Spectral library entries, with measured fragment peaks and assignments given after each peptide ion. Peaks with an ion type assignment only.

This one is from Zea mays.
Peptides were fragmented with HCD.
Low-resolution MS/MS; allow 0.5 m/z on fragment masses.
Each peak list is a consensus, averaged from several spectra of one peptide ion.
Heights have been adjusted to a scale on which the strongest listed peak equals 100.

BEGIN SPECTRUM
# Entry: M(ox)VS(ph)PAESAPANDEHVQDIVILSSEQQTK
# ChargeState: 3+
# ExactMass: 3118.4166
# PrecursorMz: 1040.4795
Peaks
219.08 | 36 (a2),
316.13 | 49 (b3-H3PO4),
414.14 | 28 (b3),
504.31 | 21 (y4),
582.24 | 21 (b5),
700.34 | 18 (b7-H3PO4),
720.35 | 25 (y6),
807.42 | 63 (y7),
808.58 | 21 (y7 iso1),
862.84 | 24 (y15++),
920.55 | 59 (y8),
929.04 | 21 (b17-H2O++),
1008.01 | 35 (precursor-H3PO4+++),
1033.64 | 51 (y9),
1126.30 | 100 (y20++),
1132.72 | 25 (y10),
1161.83 | 27 (y21++),
1205.32 | 22 (y22++),
1245.77 | 21 (y11),
1269.90 | 27 (y23++),
1354.04 | 22 (y25++)
END SPECTRUM
Estimated probability: 0.99

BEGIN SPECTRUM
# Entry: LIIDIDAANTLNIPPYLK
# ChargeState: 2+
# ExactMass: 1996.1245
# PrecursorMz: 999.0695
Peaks
136.01 | 7 (imm(Y)),
199.20 | 21 (a2),
227.22 | 22 (b2),
340.27 | 7 (b3),
455.37 | 14 (b4),
520.50 | 8 (y4),
551.40 | 6 (b5-NH3),
599.47 | 15 (y5-H2O),
617.47 | 100 (y5),
618.47 | 35 (y5 iso1),
730.63 | 8 (y6),
957.69 | 6 (y8),
1172.75 | 7 (y10),
1243.76 | 7 (y11),
1429.82 | 6 (y13)
END SPECTRUM
Estimated probability: 0.99

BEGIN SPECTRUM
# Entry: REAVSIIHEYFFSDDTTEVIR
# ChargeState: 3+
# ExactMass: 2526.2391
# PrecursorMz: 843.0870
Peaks
175.18 | 12 (y1),
454.06 | 54 (b8++),
518.63 | 100 (b9++ or y9++),
600.17 | 54 (b10++),
628.52 | 12 (a6),
656.48 | 22 (b6),
657.50 | 12 (b6 iso1),
673.67 | 23 (b11++),
718.57 | 17 (y6),
741.60 | 20 (a7),
769.56 | 62 (b7),
770.56 | 38 (b7 iso1),
833.55 | 12 (y7),
1035.60 | 34 (y9),
1182.66 | 30 (y10),
1329.74 | 20 (y11),
1492.74 | 14 (y12 or b12)
END SPECTRUM
Estimated probability: 0.99

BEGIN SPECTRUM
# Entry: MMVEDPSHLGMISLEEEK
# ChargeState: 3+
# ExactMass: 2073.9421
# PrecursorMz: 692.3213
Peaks
147.15 | 26 (y1),
203.14 | 18 (y3++),
235.18 | 89 (a2),
258.24 | 22 (y2-H2O),
263.10 | 61 (b2),
276.20 | 22 (y2),
387.21 | 18 (y3-H2O),
405.22 | 18 (y3),
534.45 | 23 (y4),
643.61 | 34 (y11++),
734.45 | 32 (y6),
735.59 | 100 (y13++),
792.82 | 30 (y14++),
847.41 | 18 (y7),
848.55 | 37 (y15-H2O++),
857.64 | 50 (y15++),
907.25 | 81 (y16++),
972.53 | 41 (y17++),
1035.59 | 72 (y9),
1036.54 | 29 (y9 iso1),
1148.63 | 41 (y10),
1149.67 | 20 (y10 iso1)
END SPECTRUM
Estimated probability: 0.99

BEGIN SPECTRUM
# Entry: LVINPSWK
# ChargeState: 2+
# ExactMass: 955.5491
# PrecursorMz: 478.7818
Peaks
129.13 | 9 (y1-H2O),
147.10 | 7 (y1),
159.04 | 14 (imm(W)),
185.12 | 100 (a2),
213.13 | 38 (b2),
333.10 | 20 (y2),
420.18 | 11 (y3),
499.26 | 9 (y4-H2O),
517.21 | 65 (y4),
518.22 | 16 (y4 iso1),
631.31 | 20 (y5),
632.24 | 7 (y5 iso1),
744.34 | 53 (y6),
745.34 | 17 (y6 iso1),
843.36 | 10 (y7),
844.32 | 6 (y7 iso1)
END SPECTRUM
Estimated probability: 0.99

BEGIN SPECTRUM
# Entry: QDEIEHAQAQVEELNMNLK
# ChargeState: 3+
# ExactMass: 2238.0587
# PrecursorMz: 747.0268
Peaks
147.17 | 23 (y1),
260.22 | 21 (y2),
355.20 | 21 (b3-H2O),
357.24 | 24 (y3-NH3),
374.32 | 33 (y3),
488.41 | 21 (y4-NH3),
505.34 | 26 (y4),
566.98 | 52 (b10-H2O++),
597.37 | 22 (b5-H2O),
619.42 | 51 (y5),
732.55 | 48 (y6),
734.46 | 20 (b6-H2O),
806.43 | 31 (b7-NH3),
823.47 | 31 (b7),
861.56 | 57 (y7),
862.60 | 24 (y7 iso1),
934.46 | 61 (y16++ or b8-NH3),
972.55 | 23 (y8-H2O),
990.55 | 100 (y8),
991.60 | 36 (y8 iso1),
1022.51 | 30 (b9),
1089.62 | 67 (y9)
END SPECTRUM
Estimated probability: 0.99